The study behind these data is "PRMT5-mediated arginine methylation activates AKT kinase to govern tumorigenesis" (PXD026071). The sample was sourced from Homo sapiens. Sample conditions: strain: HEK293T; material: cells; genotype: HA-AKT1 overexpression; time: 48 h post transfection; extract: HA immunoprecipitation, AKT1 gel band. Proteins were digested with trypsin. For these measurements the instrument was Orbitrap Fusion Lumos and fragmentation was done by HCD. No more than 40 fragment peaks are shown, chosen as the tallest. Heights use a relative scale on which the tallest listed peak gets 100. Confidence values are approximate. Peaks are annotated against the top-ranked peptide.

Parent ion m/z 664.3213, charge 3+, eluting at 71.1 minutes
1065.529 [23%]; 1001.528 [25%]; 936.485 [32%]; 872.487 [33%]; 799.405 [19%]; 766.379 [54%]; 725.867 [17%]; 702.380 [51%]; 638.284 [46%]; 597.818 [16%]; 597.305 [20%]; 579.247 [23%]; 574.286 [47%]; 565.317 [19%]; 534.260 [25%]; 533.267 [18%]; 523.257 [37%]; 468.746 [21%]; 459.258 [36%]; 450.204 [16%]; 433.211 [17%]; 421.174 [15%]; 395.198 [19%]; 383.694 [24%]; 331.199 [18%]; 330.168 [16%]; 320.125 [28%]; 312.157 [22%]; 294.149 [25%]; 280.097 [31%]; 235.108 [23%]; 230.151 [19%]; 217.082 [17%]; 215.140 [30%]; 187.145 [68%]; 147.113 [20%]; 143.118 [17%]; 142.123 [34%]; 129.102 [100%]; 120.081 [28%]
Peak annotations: y1 +K = 147.11, y2 +M[Oxidation] = 294.15, y3 +T = 395.20, y5 +GA = 523.26, y6 +D = 638.28, y7 +K = 766.38, y7^2 = 383.69, y9 +GI = 936.49, y9^2 = 468.75, y10 +E = 1065.53, y10^2 = 533.27, b2 +IT = 215.14, b3 +D = 330.17, b5 +FG = 534.26, y1-H2O = 129.10, y2-CH4SO = 230.15, y3-CH4SO = 331.20, y5-CH4SO = 459.26, y6-CH4SO = 574.29, y7-CH4SO = 702.38, y9-CH4SO = 872.49, y10-CH4SO = 1001.53, b3-H2O = 312.16, a2 = 187.15, internal-TD = 217.08, internal-C[Trioxidation]K = 280.10, internal-DFG = 320.13, internal-TDFG = 421.17, internal-DFGL = 433.21, internal-GLC[Trioxidation]K = 450.20, Imm-F = 120.08
Rank 1: ITDFGLC[Trioxidation]KEGIKDGATM[Oxidation]K
Confidence in the match: 85%
Mods: trioxidation on C7 and oxidation on M17; Chemical formula: C83H139N21O31S2; Calculated mass: 1989.9387 Da; Mass error: +1.7 ppm; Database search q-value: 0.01; Protein match: RAC-alpha serine/threonine-protein kinase (AKT1, P31749); Residues: 290-307; Taxon: Homo sapiens; Observed mass: 1989.942 Da; Residues whose order the peaks leave open: I1-T2, F4-G5, L6-K8, G10-I11, G14-A15